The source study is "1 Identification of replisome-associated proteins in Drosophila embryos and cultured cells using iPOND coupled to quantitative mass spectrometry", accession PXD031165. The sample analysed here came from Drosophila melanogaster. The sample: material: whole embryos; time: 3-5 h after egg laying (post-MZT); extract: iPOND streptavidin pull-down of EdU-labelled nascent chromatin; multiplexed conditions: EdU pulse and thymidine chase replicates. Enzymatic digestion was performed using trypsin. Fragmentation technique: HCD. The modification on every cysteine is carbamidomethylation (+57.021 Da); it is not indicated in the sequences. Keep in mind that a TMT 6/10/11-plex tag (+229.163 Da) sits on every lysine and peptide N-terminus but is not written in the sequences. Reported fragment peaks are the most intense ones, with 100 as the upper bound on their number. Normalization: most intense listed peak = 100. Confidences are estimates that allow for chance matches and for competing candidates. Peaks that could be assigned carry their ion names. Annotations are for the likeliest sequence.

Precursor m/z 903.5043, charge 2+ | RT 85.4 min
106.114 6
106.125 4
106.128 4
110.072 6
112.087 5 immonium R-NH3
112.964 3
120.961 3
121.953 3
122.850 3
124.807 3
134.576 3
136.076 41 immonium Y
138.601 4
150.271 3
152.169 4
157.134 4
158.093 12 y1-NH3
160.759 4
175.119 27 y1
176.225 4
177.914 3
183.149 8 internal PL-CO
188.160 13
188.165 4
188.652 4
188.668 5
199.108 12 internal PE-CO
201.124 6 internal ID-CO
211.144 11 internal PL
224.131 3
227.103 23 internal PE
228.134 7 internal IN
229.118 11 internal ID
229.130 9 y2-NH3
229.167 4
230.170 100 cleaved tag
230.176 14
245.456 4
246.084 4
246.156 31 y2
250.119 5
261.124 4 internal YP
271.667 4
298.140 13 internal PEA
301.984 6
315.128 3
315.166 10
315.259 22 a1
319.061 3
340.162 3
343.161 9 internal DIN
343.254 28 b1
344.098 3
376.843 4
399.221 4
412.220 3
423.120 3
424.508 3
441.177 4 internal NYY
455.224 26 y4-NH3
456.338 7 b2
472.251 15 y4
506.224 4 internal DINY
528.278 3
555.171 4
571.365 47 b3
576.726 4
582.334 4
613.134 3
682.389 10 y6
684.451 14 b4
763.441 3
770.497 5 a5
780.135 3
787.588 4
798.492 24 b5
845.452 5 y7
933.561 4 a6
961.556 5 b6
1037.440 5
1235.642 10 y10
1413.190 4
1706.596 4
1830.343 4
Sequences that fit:
  IIDINYYPLPEAR | very strong, 99%
Modified residues: only the fixed ones; Precursor error: +0.8 ppm; Share of listed intensity explained: 72%; Cleavages seen: 10 of 12; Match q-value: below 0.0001; Order not shown by the fragments: P8-L9, P10-E11